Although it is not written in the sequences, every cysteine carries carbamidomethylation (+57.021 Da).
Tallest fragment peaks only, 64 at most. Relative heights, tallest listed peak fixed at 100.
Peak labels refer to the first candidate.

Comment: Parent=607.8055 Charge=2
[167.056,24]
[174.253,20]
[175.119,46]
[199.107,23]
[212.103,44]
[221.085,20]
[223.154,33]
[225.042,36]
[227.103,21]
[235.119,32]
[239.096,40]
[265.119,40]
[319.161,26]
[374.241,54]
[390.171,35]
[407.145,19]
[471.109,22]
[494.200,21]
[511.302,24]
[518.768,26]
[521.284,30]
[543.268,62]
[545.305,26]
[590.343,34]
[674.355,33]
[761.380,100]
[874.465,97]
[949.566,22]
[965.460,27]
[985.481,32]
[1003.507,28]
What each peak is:
175.119 y1
545.305 y4
761.380 y6
874.465 y7
1003.507 y8
212.103 b2
Putative IDs:
1) NPELSEEIQR: 0.99
PTMs: none | Bonds covered: 5 of 9 | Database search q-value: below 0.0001 | Organism: Aquifex aeolicus | Neutral mass: 1213.596 Da

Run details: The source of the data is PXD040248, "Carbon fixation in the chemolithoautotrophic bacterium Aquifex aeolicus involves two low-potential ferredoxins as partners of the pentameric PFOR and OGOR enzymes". The sample was sourced from Aquifex aeolicus. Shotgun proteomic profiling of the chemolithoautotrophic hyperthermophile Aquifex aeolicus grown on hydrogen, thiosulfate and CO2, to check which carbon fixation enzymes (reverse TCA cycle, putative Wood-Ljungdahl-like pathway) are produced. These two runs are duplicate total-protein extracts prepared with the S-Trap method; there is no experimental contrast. The sample: strain: VF5; material: cells; medium: SME mineral medium with thiosulfate under H2/CO2; time: late exponential phase; extract: total protein extract (5% SDS), S-Trap digestion. Proteolysis was carried out with trypsin. Fragmentation: HCD; instrument: Q Exactive.